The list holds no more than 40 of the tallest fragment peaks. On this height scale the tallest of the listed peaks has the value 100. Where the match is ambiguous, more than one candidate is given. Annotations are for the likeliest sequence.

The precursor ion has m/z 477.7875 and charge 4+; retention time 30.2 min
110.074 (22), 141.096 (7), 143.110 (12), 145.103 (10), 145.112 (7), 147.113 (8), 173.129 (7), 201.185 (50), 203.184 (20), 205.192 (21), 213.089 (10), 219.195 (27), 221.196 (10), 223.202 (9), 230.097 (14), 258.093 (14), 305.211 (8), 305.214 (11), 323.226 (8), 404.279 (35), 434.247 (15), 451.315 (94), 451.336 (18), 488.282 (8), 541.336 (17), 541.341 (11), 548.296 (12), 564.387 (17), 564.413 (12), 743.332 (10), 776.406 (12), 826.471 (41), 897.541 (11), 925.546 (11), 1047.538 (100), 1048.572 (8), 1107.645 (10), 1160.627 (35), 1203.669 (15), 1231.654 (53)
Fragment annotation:
451.32 y1 +K(itraq8)
564.41 y2 +L
434.25 b1 +(itraq8)-E
548.30 b2 +N
776.41 b4 +LD
1047.54 b6 +RD
1160.63 b7 +I
1231.65 b8 +A
305.21 cleaved tag
Hits:
1. (itraq8)-ENLDRDIALLK(itraq8), 0.99
Elemental formula: C70[13C]14H146N22[15N]2O25
Theoretical neutral mass: 1907.1301 Da
Mass error: -4.8 ppm
Bonds covered: 8 of 10
Measured neutral mass: 1907.121 Da
Order not fixed by the main ion series: L3-D4, R5-D6

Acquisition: Organism(s): Felis catus. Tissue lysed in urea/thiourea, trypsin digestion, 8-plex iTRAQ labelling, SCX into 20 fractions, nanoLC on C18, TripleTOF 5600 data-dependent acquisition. Experimental condition: time: 7 days post-infection. The enzyme used for digestion was trypsin. These spectra were measured on TripleTOF 5600.